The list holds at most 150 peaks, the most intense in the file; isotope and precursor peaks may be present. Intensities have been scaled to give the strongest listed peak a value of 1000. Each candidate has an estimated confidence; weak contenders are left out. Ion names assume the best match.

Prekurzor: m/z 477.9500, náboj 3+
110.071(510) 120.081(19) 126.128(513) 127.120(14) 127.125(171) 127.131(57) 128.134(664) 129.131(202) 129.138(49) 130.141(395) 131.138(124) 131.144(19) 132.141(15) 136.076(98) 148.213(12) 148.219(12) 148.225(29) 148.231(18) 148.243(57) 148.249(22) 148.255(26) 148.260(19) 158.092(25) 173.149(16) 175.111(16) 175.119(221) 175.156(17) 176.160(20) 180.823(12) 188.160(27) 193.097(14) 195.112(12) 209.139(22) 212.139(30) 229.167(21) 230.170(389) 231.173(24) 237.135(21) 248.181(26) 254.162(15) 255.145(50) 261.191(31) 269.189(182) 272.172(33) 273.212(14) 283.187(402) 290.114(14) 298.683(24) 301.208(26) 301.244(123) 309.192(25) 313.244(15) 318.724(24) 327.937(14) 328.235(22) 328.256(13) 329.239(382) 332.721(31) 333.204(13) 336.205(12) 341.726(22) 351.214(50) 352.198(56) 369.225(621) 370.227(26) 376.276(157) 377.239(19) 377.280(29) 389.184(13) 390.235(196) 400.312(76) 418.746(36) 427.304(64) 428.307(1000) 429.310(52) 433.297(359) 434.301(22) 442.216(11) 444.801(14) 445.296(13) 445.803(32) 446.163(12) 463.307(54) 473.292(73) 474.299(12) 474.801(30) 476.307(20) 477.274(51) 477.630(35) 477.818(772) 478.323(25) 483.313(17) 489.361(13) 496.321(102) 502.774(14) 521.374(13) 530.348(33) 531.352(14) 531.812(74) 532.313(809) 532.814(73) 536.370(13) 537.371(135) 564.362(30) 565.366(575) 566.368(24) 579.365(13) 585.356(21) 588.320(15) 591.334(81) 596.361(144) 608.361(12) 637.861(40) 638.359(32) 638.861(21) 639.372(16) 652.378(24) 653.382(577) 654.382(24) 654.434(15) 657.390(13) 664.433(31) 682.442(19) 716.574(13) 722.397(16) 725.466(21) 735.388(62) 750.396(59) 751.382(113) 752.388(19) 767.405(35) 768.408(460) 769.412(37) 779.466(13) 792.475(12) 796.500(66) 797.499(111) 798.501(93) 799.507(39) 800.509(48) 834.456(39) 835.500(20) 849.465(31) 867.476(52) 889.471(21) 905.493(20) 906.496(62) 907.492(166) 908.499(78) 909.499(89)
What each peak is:
120.081: immonium F
126.128: tag reporter
127.120: tag reporter
127.125: tag reporter
127.131: tag reporter
128.134: tag reporter
129.131: tag reporter
129.138: tag reporter
130.141: tag reporter
131.138: tag reporter
131.144: tag reporter
132.141: tag reporter isotope
158.092: y1-NH3
175.119: y1
230.170: whole tag
231.173: whole tag isotope
254.162: y2-H2O
255.145: y2-NH3
272.172: y2
301.244: a1
329.239: b1
351.214: y3-H2O
352.198: y3-NH3
369.225: y3
370.227: y3 isotope
474.801: b4++
476.307: b2
532.313: b5++
532.814: b5++ isotope
588.320: internal-DK[+229.1629]D
591.334: b3
735.388: internal-FDK[+229.1629]D
Peptide call: [+229.1629]-VFDK[+229.1629]DPPR
Conf.: 99%
Alternatives: n/a
Molecular formula: C60[13C]8H108N14[15N]2O17 | Monoisotopic mass: 1430.8287 Da | Mass error: -0.4 ppm | Share of listed intensity explained: 38% | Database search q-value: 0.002 | Organism: Felis catus | Precursor neutral mass: 1430.828 Da | Order not fixed by the main ion series: none

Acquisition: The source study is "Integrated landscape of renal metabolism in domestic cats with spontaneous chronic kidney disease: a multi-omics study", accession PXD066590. Source species: Felis catus. Sample conditions: material: kidney medulla. Protease used: trypsin. Tandem mass spectra were obtained on Orbitrap Fusion Lumos.